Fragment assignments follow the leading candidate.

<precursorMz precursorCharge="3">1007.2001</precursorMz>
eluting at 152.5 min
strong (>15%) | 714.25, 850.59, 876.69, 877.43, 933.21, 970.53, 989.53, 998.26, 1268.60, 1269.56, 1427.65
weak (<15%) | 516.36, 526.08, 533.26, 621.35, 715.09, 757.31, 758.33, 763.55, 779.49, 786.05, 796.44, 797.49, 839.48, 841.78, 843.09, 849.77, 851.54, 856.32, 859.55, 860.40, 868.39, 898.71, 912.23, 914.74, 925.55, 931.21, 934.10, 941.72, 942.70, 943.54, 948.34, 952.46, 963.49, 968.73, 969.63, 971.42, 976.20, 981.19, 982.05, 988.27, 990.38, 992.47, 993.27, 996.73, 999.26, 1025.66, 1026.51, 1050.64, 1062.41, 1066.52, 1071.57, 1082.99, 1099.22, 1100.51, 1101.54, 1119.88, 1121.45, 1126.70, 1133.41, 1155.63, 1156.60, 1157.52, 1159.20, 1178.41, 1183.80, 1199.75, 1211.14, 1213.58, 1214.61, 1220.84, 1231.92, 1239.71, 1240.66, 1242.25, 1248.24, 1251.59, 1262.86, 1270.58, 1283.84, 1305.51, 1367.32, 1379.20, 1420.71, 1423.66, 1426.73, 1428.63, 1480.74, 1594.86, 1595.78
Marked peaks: 516.36 [y4+], 859.55 [y7+ +NND], 1426.73 [y12+], 714.25 [y12++], 763.55 [y13++ +V], 876.69 [y15++ +PE], 933.21 [y16++ +L], 1183.80 [y21++], 1155.63 [b11+], 1268.60 [b12+ +L], 1423.66 [b26++], 1213.58 [y10-NH3+], 839.48 [b8-NH3+], 1251.59 [b12-NH3+], 1214.61 [y10-NH3+ isotope]
Top hit: ALVEIQTTLGELPEVPVEEINNDDILR
Match confidence: 98%
Other candidates: none found
Elemental formula: C132H219N33O47
Calculated mass: 3018.5761 Da
Mass error: +0.8 ppm
Matched intensity: 30%
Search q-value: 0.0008

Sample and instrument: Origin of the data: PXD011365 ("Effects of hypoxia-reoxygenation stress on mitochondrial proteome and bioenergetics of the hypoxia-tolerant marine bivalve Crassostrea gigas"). The sample is from Magallana gigas. Recorded for this sample: material: gill mitochondria; extract: phosphoprotein-enriched mitochondrial proteins. Proteolysis was carried out with trypsin. Precursor fragmentation: CID. MS2 resolution: low (0.5 m/z tolerance).